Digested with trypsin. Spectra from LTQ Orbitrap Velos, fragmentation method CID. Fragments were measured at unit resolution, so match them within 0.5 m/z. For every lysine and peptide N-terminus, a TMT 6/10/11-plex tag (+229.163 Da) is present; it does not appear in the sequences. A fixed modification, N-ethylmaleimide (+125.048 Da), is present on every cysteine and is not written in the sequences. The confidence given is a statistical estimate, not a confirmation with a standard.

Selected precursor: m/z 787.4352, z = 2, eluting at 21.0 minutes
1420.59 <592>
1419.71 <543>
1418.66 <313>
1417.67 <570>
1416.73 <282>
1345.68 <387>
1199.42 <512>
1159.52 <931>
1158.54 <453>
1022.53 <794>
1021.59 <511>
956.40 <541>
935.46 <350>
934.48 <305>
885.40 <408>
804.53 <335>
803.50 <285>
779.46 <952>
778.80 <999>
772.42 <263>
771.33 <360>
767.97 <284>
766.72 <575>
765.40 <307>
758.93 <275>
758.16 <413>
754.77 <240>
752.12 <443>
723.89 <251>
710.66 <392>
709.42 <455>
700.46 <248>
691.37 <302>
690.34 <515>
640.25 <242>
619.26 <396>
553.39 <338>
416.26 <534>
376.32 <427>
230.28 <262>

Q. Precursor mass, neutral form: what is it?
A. Subtract 1.00728 from the m/z and multiply the result by 2: 1572.856 Da.

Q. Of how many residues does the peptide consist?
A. Residues: 9.

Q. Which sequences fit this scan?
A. WHSMLANEK (confidence 0.99)

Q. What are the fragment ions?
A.
376.32  y(1)
416.26  b(1)
553.39  b(2)
619.26  y(3)
640.25  b(3)
690.34  y(4)
691.37  y(4) iso1
771.33  b(4)
778.80  parent-H2O 2+
803.50  y(5)
934.48  y(6)
1021.59  y(7)
1158.54  y(8)

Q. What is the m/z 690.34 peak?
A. m/z 690.34 is identified as y(4), representing the last 4 residues (ANEK), charge 1+.

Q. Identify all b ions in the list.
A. b1, b2, b3 and b4.

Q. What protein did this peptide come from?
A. SPRY domain-containing protein 4 (Spryd4, Q91WK1), residues 131 to 139.

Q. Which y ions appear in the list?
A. y1, y3, y4, y5, y6, y7 and y8.